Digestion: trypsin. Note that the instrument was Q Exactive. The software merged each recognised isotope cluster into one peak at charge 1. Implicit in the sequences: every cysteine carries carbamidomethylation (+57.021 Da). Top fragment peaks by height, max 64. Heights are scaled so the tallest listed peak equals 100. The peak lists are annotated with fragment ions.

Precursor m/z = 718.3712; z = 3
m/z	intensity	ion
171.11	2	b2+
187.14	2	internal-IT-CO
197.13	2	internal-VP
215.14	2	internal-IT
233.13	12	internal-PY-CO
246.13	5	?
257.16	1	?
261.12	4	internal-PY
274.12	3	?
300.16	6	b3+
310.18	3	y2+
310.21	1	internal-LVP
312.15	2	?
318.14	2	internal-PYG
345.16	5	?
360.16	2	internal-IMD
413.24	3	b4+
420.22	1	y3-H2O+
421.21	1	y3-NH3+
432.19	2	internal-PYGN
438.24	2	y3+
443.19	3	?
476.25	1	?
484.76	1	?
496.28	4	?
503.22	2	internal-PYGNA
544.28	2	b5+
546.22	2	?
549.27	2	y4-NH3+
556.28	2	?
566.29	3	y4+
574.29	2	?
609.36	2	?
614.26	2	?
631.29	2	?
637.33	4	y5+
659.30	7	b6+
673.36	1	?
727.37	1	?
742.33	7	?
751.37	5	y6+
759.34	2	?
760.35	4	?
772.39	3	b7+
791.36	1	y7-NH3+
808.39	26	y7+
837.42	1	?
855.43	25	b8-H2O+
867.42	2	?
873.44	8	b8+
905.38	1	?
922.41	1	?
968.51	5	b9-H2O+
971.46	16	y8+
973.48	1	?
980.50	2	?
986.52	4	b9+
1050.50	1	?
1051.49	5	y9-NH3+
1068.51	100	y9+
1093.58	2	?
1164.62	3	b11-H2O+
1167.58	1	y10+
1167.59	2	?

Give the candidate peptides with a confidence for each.
1. IGEIMDITLVPYGNAQQYK | almost certain

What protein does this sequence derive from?
Gamma-interferon-inducible lysosomal thiol reductase (NEMVEDRAFT_v1g246231, A7SMR3), residues 55 to 73.

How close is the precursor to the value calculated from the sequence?
m/z calculated: 718.3698. Resulting error: +2.0 ppm.

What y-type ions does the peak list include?
y2, y3, y4, y5, y6, y7, y8, y9 and y10.